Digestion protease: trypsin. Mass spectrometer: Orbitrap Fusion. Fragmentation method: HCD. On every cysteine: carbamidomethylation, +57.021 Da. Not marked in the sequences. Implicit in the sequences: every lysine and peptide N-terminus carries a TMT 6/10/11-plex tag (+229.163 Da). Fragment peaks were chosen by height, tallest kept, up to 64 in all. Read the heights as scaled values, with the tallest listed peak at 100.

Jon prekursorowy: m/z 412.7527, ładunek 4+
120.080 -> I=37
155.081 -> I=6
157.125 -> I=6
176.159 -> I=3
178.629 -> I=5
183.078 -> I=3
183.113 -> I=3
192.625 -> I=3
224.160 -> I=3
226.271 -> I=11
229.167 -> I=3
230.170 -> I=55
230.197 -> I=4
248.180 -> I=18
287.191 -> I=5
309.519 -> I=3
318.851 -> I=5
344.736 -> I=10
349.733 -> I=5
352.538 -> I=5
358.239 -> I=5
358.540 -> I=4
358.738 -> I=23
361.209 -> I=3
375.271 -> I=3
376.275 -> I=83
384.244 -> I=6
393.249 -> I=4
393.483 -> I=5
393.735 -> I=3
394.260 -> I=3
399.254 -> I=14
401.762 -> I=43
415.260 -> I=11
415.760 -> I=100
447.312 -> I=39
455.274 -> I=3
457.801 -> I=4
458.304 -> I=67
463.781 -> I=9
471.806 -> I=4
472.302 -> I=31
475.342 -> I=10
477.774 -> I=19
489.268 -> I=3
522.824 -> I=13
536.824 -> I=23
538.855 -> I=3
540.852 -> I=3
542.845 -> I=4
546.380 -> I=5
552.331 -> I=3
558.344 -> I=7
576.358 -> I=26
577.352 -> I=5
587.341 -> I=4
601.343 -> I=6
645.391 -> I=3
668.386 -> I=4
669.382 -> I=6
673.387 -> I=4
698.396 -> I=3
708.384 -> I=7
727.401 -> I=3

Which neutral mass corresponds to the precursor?
The neutral mass is 1646.982 Da, from (m/z − 1.00728) × 4.

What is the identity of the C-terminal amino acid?
K = lysine.

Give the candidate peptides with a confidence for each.
EKNLEEAK [0.99]

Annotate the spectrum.
| m/z | ion |
|---|---|
| 224.160 | y2++ |
| 230.170 | cleaved tag |
| 349.733 | b2-H2O++ |
| 358.738 | b2++ |
| 376.275 | y1 |
| 415.760 | b3++ |
| 447.312 | y2 |
| 472.302 | b4++ |
| 536.824 | b5++ |
| 558.344 | y3-H2O |
| 576.358 | y3 |
| 601.343 | b6++ |
| 645.391 | y7++ |

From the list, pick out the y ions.
y1, y2, y3 and y7.

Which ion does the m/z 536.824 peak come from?
That peak, m/z 536.824, is b5++: the first 5 residues (EKNLE), charge 2+.

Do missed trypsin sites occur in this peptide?
1 skipped, after K2.

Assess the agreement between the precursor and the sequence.
A theoretical m/z of 412.7526 puts the error at +0.3 ppm.